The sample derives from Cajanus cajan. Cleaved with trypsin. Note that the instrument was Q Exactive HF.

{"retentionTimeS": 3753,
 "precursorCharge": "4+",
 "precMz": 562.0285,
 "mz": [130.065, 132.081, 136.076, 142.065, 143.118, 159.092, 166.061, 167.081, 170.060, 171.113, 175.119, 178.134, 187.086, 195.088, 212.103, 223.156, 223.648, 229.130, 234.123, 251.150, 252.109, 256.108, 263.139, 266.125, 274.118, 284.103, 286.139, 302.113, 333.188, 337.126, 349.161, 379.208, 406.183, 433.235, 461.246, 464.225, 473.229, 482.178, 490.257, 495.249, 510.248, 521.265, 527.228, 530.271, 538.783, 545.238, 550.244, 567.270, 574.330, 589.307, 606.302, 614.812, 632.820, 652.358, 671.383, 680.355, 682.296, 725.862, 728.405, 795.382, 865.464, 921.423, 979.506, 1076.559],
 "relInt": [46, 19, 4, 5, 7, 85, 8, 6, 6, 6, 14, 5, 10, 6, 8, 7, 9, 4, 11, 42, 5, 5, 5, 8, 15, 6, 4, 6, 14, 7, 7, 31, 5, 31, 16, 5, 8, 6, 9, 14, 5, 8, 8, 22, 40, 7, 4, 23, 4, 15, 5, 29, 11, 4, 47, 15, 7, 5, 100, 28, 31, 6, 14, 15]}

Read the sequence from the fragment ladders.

The precursor's neutral mass is 2244.085 Da, given m/z 562.0285 and charge 4+.

y fragments, read from the C-terminus, starting with one water and one proton (19.018):
y1 175.119: +156.101 = R
y3 333.188: +158.069 = a mass that would fit A + S, or G + T
y4 461.246: +128.058 = Q
y5 574.330: +113.084 = L/I
y6 671.383: +97.053 = P
y7 728.405: +57.022 = G
y8 865.464: +137.059 = H
y9 979.506: +114.042 = N
y10 1076.559: +97.053 = P
Spacing between the final y ion and MH+: 1168.53 = an open gap

b-ion series, N-terminus onward, starting at 1.007 (a proton):
b2 251.150: +250.143 = a mass that would fit H + L/I
b3 379.208: +128.058 = Q
b4 510.248: +131.040 = M
b5 567.270: +57.022 = G
b6 680.355: +113.085 = L/I
b7 795.382: +115.027 = D

The complement of y 1076.559 lies 374.16 from b 795.382: an open gap

Sequence with mass gaps: <250.143>QMGLD<374.16>PNHGPLQ<158.069>R. I and L are not distinguished.

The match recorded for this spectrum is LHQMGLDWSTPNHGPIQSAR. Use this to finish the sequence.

250.143 = LH (calculated 250.143)
374.16 = WST (calculated 374.159)
158.069 = SA (calculated 158.069)
Peptide mass: 2244.086 Da (calculated).

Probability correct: 99%
Peak annotations: 175.119 is y1+; 333.188 is y3+; 461.246 is y4+; 574.330 is y5+; 671.383 is y6+; 728.405 is y7+; 865.464 is y8+; 433.235 is y8++; 979.506 is y9+; 490.257 is y9++; 1076.559 is y10+; 538.783 is y10++; 589.307 is y11++; 632.820 is y12++; 725.862 is y13++; 251.150 is b2+; 379.208 is b3+; 510.248 is b4+; 567.270 is b5+; 680.355 is b6+; 795.382 is b7+; 229.130 is y2-NH3+; 530.271 is y10-NH3++; 550.244 is b5-NH3+; 223.156 is a2+; 652.358 is a6+; 143.118 is internal GL-CO; 171.113 is internal GL; 195.088 is internal HG; 212.103 is internal PN; 252.109 is internal NH; 256.108 is internal WS-H2O; 266.125 is internal HQ; 274.118 is internal WS; 286.139 is internal GLD; 302.113 is internal DW; 349.161 is internal PNH; 406.183 is internal PNHG; 159.092 is immonium W